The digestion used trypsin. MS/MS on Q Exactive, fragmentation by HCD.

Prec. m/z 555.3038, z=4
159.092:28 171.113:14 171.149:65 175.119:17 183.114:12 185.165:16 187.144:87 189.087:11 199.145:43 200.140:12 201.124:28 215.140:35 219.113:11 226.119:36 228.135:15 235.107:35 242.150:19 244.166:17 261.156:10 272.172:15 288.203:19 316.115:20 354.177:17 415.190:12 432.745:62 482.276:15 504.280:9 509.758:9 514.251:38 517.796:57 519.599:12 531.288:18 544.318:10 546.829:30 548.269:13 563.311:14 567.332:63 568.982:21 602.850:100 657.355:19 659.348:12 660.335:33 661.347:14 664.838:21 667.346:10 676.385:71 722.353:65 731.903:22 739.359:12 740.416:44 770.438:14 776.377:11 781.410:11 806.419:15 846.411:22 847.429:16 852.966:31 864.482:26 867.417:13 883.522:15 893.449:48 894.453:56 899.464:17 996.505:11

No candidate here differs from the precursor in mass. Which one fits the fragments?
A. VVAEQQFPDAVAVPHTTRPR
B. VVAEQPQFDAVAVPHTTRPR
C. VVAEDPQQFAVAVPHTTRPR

The peptide is VVAEDPQQFAVAVPHTTRPR (C).

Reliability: very high, 99%
Ions assigned: 175.119 is y1 | 272.172 is y2 | 864.482 is y7 | 432.745 is y7(2+) | 482.276 is y8(2+) | 517.796 is y9(2+) | 567.332 is y10(2+) | 602.850 is y11(2+) | 676.385 is y12(2+) | 740.416 is y13(2+) | 852.966 is y15(2+) | 568.982 is y15(3+) | 199.145 is b2 | 514.251 is b5 | 739.359 is b7 | 867.417 is b8 | 731.903 is y13-NH3(2+) | 171.149 is a2 | 171.113 is int VA | 219.113 is int FA | 226.119 is int PQ | 242.150 is int AVA | 316.115 is int AED | 354.177 is int PQQ